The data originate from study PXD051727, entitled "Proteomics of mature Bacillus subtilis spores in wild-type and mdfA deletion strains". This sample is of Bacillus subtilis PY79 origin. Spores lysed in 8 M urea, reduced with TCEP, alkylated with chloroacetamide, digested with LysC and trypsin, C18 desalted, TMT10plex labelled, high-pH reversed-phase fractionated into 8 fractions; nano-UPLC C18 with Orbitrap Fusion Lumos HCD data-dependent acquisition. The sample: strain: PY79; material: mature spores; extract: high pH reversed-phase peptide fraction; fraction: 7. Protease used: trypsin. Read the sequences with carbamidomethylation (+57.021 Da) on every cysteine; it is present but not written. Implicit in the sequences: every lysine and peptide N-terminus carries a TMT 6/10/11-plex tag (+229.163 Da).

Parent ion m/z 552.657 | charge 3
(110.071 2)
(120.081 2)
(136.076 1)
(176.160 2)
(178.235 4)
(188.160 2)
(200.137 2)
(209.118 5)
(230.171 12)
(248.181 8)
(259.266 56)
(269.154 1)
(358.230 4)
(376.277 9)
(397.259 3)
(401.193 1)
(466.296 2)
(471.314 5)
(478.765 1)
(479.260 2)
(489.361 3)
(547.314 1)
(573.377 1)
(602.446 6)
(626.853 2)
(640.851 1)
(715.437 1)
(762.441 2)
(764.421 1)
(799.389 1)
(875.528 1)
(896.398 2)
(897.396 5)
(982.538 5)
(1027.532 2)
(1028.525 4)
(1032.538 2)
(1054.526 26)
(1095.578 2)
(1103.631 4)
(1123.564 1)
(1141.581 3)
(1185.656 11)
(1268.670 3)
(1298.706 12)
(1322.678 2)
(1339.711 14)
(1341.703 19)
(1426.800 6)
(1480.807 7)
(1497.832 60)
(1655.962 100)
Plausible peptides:
#1 GALPFMADLIK, carrying a sodium ion in place of a proton (+21.982 Da) at an undetermined site 90%
From protein: Hypoxanthine-guanine phosphoribosyltransferase (hprT, P37472)
Location: 44-54
Species: Bacillus subtilis
Observed mass: 1654.949 Da
Matched peaks: 120.081 [F immonium]; 230.171 [cleaved tag]; 358.230 [b2]; 376.277 [y1]; 471.314 [b3]; 489.361 [y2]; 602.446 [y3]; 715.437 [b5]; 1054.526 [b8]; 1185.656 [y8]; 1655.962 [prec]